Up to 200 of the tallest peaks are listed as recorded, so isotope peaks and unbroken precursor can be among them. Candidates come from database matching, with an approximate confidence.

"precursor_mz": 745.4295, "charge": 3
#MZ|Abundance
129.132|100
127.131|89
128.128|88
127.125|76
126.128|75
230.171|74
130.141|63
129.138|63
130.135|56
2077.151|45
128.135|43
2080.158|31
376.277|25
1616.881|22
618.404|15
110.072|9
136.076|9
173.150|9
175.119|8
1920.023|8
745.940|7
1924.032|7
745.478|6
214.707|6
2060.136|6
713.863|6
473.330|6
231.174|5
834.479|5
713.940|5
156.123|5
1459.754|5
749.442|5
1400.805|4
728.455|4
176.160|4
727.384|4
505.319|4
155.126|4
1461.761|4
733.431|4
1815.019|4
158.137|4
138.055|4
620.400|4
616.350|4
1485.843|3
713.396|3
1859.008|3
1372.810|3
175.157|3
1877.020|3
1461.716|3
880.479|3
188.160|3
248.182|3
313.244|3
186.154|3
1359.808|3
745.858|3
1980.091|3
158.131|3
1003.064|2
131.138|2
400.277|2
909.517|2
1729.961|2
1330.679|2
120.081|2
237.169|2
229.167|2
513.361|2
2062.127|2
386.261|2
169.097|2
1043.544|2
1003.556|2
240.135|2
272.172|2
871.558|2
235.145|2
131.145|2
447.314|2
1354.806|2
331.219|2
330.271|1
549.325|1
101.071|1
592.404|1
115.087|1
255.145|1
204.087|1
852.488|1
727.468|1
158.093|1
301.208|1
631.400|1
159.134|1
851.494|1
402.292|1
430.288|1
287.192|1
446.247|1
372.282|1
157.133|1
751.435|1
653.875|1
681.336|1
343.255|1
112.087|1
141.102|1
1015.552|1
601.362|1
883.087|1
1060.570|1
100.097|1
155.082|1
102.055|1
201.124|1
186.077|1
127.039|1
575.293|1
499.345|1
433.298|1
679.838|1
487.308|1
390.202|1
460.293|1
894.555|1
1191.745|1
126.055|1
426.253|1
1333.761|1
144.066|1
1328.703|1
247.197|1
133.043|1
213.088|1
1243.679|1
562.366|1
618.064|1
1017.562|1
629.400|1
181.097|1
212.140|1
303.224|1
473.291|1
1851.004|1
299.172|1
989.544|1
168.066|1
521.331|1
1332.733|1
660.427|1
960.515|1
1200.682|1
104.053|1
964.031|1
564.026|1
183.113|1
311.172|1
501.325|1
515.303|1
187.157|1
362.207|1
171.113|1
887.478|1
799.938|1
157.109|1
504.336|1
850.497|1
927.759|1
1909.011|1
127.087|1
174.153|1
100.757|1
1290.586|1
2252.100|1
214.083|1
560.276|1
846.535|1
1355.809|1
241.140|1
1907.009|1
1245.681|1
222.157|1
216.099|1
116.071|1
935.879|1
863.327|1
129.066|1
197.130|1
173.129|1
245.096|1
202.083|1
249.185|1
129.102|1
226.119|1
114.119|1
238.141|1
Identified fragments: 376.277 y1, 505.319 y2, 618.404 y3, 733.431 y4, 834.479 y5, 1191.745 y6, 1354.806 y7, 1485.843 y8, 620.400 b3, 749.442 b4, 880.479 b5, 1043.544 b6, 1400.805 b7, 751.435 b8 2+, 1616.881 b9, 1729.961 b10, 1859.008 b11, 487.308 y2-H2O, 799.938 b9-H2O 2+, 235.145 a2, 592.404 a3, 852.488 a5, 1015.552 a6, 1372.810 a7, 102.055 E immonium, 104.053 M immonium, 136.076 Y immonium, 230.171 intact tag, 126.128 tag reporter, 127.125 tag reporter, 127.131 tag reporter, 128.128 tag reporter, 128.135 tag reporter, 129.132 tag reporter, 129.138 tag reporter, 130.135 tag reporter, 130.141 tag reporter, 131.138 tag reporter, 131.145 tag reporter, 231.174 intact tag isotope, 1355.809 y7 isotope
Possible sequences:
* VYK(tmt)EMYK(tmt)TDLEK(tmt) [99%]
Monoisotopic mass: 2233.2637 Da
Precursor mass error: +1.3 ppm
Share of listed intensity explained: 71%
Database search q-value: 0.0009
Measured neutral mass: 2233.267 Da
Residues whose order the peaks leave open: V1-K3

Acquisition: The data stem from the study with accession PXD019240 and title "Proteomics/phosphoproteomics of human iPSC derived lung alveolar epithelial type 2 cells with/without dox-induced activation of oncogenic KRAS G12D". Sample origin: Homo sapiens. Sample details: strain: iPSC line with NKX2-1 GFP and SFTPC tdTomato reporters; material: iPSC-derived alveolar epithelial type 2 cells; genotype: doxycycline-inducible KRAS G12D in AAVS1; extract: whole proteome; tmt mix: doxycycline vs vehicle. Cleavage enzyme: trypsin. Spectrometer: Q Exactive HF-X. Fragment peaks have been charge-reduced to 1+ wherever their charge could be determined.